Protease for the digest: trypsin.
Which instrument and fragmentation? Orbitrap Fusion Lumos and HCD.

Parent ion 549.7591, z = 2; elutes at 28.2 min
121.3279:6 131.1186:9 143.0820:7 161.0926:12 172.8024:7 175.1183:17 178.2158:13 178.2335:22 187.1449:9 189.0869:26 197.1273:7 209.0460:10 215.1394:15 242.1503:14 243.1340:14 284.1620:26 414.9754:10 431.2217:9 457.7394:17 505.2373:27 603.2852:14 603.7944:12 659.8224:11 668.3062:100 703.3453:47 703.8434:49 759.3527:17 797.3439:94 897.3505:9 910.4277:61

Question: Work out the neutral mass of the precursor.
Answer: Subtract 1.00728 from the m/z and multiply the result by 2: 1097.504 Da.

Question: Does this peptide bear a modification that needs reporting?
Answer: No.

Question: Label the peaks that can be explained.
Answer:
- 175.12: y1 +R
- 505.24: y4 +SNE
- 668.31: y5 +Y
- 797.34: y6 +E
- 910.43: y7 +L
- 189.09: b2 +ST
- 284.16: b3-18
- 161.09: a2
- 187.14: internal TL-28
- 197.13: internal TL-18
- 215.14: internal TL
- 243.13: internal LE

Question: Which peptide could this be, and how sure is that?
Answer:
#1 STLEYSNER, probability 0.99

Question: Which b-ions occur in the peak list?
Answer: b2.